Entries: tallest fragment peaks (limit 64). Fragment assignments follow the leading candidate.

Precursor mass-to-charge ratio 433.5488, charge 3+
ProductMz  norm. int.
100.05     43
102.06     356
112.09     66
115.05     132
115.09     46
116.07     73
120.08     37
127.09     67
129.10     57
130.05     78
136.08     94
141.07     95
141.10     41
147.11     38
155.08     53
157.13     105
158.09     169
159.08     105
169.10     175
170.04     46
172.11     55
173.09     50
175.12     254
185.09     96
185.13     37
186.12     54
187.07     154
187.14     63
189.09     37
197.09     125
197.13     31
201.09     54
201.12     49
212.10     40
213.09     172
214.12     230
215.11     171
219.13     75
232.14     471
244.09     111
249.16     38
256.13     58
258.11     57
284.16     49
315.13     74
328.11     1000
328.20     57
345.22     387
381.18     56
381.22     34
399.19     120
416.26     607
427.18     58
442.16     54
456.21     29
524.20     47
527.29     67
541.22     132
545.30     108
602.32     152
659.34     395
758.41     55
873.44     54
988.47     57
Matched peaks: y1 +R 175.12 | y2 +G 232.14 | y3 +L 345.22 | y4 +A 416.26 | y5 +E 545.30 | y6 +G 602.32 | y7 +G 659.34 | y8 +V 758.41 | y9 +D 873.44 | y10 +D 988.47 | b2 +VN 214.12 | b5 +PDD 541.22 | y1-NH3 158.09 | y2-NH3 215.11 | y3-NH3 328.20 | y5-H2O 527.29 | b2-NH3 197.09 | b5-NH3 524.20 | a2 186.12 | int GG 115.05 | int AL-CO 157.13 | int GE-CO 159.08 | int EA-CO 173.09 | int PD-CO 185.09 | int AL 185.13 | int GE 187.07 | int EA 201.09 | int NP 212.10 | int PD 213.09 | int GGE 244.09 | int GEA 258.11 | int GGEA 315.13 | int PDD 328.11 | int PDDV 427.18 | int NPDD 442.16 | E immonium 102.06 | R-NH3 immonium 112.09
Proposed peptide: VNPDDVGGEALGR (high)
Mods: none; Formula: C53H87N17O21; Cleavages seen: 11 of 12; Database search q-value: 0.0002; Residues whose order the peaks leave open: V1-N2

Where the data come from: The biological source of the sample is Rattus norvegicus. Sample conditions: method: nanoLC-MS/MS, data-dependent acquisition, label-free. Digestion was done with trypsin.